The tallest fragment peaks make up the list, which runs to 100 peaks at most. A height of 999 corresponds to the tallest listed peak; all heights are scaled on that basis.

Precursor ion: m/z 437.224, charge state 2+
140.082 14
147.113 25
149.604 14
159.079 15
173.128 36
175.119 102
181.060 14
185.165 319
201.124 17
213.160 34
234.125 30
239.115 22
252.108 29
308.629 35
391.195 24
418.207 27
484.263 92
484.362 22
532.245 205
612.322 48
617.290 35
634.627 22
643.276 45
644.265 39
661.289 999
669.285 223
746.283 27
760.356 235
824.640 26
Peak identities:
  175.119 y(1) +R
  418.207 y(3) +NE
  532.245 y(4) +N
  661.289 y(5) +E
  760.356 y(6) +V
  213.160 b(2) +LV
  643.276 y(5)-H2O
  644.265 y(5)-NH3
  185.165 a(2)
Leading candidate: LVENNER 99%
Formula: C35H60N12O14; Matched intensity: 72%; Peptide ends: one end was not made by the enzyme; Order not fixed by the main ion series: N5-E6

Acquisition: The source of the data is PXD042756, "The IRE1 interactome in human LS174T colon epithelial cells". Sample source (organism): Homo sapiens. Recorded for this sample: strain: LS174T; material: colon epithelial cell line. The enzyme used for digestion was trypsin. Instrument = Q Exactive. Fragment m/z values are singly charged equivalents where a charge could be assigned, and as recorded otherwise.